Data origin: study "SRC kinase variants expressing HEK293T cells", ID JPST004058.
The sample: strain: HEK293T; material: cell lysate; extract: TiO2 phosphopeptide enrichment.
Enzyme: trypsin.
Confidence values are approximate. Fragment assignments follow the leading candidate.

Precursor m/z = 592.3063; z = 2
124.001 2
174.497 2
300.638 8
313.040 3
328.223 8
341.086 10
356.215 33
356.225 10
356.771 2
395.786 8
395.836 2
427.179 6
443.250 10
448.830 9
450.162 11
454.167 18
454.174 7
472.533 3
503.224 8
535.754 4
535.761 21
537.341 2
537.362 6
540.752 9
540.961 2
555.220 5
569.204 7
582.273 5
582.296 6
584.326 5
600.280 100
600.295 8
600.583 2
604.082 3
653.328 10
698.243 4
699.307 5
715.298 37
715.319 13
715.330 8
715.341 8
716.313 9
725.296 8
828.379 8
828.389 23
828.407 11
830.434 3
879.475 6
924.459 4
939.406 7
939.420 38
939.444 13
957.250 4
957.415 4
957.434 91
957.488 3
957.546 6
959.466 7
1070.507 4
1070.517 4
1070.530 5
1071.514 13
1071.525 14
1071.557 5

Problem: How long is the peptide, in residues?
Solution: It has 9 residues.

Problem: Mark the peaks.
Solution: {"600.28": "y4+", "957.43": "y7+", "939.42": "y7-H2O+", "715.30": "y5+", "356.22": "b3+", "828.39": "y6+", "535.76": "y8++", "341.09": "internal PY[Phospho]", "300.64": "y4++", "328.22": "a3+", "503.22": "y3+", "454.17": "internal PY[Phospho]L", "584.33": "b5+", "1070.52": "y8+"}

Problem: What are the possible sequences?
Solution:
  LLEIDPY[Phospho]LK (confidence 99%)

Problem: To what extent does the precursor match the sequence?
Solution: Compared with the calculated m/z (592.3041), the error amounts to +3.6 ppm.